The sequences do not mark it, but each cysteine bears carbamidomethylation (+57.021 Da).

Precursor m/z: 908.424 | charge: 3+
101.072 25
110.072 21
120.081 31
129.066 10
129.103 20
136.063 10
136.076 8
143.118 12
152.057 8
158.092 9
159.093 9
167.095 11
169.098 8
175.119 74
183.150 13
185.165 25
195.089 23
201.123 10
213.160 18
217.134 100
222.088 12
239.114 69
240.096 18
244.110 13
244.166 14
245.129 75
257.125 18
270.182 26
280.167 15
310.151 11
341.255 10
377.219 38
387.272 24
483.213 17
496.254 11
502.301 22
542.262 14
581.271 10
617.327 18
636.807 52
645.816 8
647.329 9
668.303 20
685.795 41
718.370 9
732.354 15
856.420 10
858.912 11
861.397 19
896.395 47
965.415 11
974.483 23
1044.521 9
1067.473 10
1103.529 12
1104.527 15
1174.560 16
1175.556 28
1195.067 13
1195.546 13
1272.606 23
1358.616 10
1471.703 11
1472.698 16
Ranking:
1. VLGVGWEDLQQQPPLS(ph)PMSYQDR, probability 90%
PTMs: phosphorylation on S16; Molecular formula: C117H180N31O40PS; Share of listed intensity explained: 34%; Bonds covered: 8 of 22; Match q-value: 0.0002; Source protein: MAPKK kinase (nrc-1, Q7RVY6)
Labelled peaks: 101.072 is imm Q, 136.076 is imm Y, 158.092 is y1-NH3, 159.093 is imm W, 175.119 is y1, 185.165 is a2, 213.160 is b2, 270.182 is b3, 483.213 is y8-H3PO4 2+, 581.271 is y4, 636.807 is y11-H3PO4 2+, 668.303 is y5, 685.795 is y11 2+, 856.420 is b8, 896.395 is y7, 965.415 is y8-H3PO4, 1175.556 is y10-H3PO4, 1272.606 is y11-H3PO4

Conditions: The biological material was derived from Neurospora crassa. Digestion of the proteins employed trypsin. Tandem mass spectra were obtained on Q Exactive.